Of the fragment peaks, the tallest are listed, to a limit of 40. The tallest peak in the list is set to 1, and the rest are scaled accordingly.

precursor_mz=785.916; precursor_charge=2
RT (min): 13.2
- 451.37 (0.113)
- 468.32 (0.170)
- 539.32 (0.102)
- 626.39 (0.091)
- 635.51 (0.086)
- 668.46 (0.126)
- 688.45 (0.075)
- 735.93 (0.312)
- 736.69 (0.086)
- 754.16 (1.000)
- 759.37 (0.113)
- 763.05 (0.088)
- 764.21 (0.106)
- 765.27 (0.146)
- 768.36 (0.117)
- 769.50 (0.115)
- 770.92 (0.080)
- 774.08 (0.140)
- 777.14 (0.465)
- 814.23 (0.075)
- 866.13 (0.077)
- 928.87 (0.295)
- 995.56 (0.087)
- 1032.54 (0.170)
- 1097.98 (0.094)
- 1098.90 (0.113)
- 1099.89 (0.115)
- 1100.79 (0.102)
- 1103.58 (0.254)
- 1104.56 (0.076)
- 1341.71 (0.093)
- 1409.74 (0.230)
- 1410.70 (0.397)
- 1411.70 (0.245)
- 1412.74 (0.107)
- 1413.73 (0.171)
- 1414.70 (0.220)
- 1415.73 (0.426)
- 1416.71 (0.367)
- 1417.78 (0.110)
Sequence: [+304.2071]-YASWAASQINR
Confidence: 0.99
Modifications: a TMTpro tag on the N-terminus
Chemical formula: C64[13C]7H108N18[15N]2O20
Calculated mass: 1569.8224 Da
Explained intensity: 21%
Cleavages seen: 5 of 10
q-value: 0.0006
Protein: ER membrane protein complex subunit 2 (EMC2, Q15006)
Protein positions: 256-266
Order taken from the database: A6-R11
Peak annotations: 468.32 is b1, 539.32 is b2, 626.39 is b3, 688.45 is y6, 759.37 is y7, 777.14 is precursor-H2O++, 1032.54 is y9, 1103.58 is y10, 1104.56 is y10 iso1

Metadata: organism=Homo sapiens. Sample details: strain: HEK293T; material: cultured cells; extract: AHA-labelled newly synthesized proteins, streptavidin enrichment. Digestion of the proteins employed trypsin. Tandem mass spectra were obtained on Orbitrap Fusion Lumos by means of CID fragmentation. Fragments were measured at unit resolution, so match them within 0.5 m/z.